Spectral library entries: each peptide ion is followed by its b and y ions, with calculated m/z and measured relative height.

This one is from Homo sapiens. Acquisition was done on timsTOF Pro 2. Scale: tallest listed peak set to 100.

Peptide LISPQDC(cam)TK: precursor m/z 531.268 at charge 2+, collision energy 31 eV
314.207	36	b(3)
408.191	17	y(3)
523.218	100	y(4)
651.277	81	y(5)
748.329	86	y(6)
835.361	42	y(7)

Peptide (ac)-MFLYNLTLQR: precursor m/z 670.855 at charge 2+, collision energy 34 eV
321.127	50	b(2)
434.211	96	b(3)
517.309	41	y(4)
630.393	43	y(5)
711.317	100	b(5)
744.436	68	y(6)
907.500	46	y(7)
1020.584	20	y(8)

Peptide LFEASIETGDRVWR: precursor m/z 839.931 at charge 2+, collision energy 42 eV
261.160	23	b(2)
390.202	44	b(3)
460.267	27	y(3)
461.239	12	b(4)
548.271	28	b(5)
616.368	100	y(4)
661.356	23	b(6)
788.416	47	y(6)
889.464	21	y(7)
1018.506	23	y(8)
1063.494	10	b(10)
1131.591	32	y(9)
1218.623	41	y(10)
1219.595	9	b(11)
1318.664	9	b(12)
1504.743	22	b(13)

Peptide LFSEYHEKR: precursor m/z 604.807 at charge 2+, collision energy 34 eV
261.160	30	b(2)
303.214	44	y(2)
348.192	56	b(3)
432.257	35	y(3)
477.234	10	b(4)
569.315	77	y(4)
640.298	9	b(5)
732.379	25	y(5)
861.421	100	y(6)
948.453	11	y(7)
1095.522	67	y(8)